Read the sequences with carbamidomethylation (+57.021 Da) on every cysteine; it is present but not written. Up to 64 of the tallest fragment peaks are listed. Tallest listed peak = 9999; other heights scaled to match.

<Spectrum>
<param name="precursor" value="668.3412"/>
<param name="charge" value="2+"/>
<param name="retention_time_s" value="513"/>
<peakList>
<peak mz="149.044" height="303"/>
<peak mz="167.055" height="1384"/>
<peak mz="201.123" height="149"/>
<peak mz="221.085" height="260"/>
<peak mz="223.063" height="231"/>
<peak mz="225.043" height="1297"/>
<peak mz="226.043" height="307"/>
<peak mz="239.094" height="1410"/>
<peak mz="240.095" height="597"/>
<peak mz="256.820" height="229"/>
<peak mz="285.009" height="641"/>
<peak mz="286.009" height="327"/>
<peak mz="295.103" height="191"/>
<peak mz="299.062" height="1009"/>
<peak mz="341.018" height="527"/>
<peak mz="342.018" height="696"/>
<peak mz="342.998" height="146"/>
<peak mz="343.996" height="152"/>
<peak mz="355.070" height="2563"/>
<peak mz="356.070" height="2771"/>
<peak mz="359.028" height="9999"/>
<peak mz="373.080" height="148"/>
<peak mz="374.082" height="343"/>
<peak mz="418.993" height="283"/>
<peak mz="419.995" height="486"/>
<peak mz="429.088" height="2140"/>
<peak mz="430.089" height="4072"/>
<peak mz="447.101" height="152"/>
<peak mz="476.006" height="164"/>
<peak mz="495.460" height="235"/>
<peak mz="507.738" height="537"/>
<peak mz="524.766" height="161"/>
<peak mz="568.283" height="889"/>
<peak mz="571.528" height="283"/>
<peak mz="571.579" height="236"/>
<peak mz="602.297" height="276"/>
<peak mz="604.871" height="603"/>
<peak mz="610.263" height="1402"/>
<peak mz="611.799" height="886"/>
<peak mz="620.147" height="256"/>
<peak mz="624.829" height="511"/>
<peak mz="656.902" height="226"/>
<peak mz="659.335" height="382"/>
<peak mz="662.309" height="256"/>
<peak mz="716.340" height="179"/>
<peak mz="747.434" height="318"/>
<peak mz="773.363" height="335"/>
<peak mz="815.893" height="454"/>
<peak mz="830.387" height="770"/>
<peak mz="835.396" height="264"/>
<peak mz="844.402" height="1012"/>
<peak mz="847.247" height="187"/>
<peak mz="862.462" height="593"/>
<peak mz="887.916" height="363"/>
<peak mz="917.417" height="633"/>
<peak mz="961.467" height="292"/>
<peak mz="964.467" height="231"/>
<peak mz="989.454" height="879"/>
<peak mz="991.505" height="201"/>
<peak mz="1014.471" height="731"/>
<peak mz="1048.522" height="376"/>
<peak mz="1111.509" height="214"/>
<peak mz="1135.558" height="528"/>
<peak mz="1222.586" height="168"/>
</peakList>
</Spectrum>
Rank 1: LSSGEDTTELRK, probability 90%
Molecular formula: C54H94N16O23 | Precursor error: +0.1 ppm | Intensity explained: 10% | Cleavages seen: 6 of 11 | Protein match: RNA-binding protein 27 (RBM27, Q9P2N5) | Protein positions: 913-924 | Protein's organism: Homo sapiens | Neutral mass: 1334.668 Da | Stretches of unproven order: T7-K12
Interpreted peaks:
201.12	b_2
524.77	y_9(2+)
568.28	y_10(2+)
611.80	y_11(2+)
659.34	parent-H2O(2+)
747.43	y_6
862.46	y_7
991.51	y_8
1048.52	y_9
1135.56	y_10
1222.59	y_11

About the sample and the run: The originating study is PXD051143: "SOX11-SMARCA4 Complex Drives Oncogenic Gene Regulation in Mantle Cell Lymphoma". The sample was obtained from Homo sapiens. The sample: strain: JVM2; material: nuclear protein extract; genotype: BioID2 only (control); treatment: doxycycline 0.1 ug/mL and biotin 50 uM; time: 24 h; extract: streptavidin pull-down of biotinylated proteins. The digest was prepared with trypsin. Run on Orbitrap Fusion Lumos, fragmented with HCD.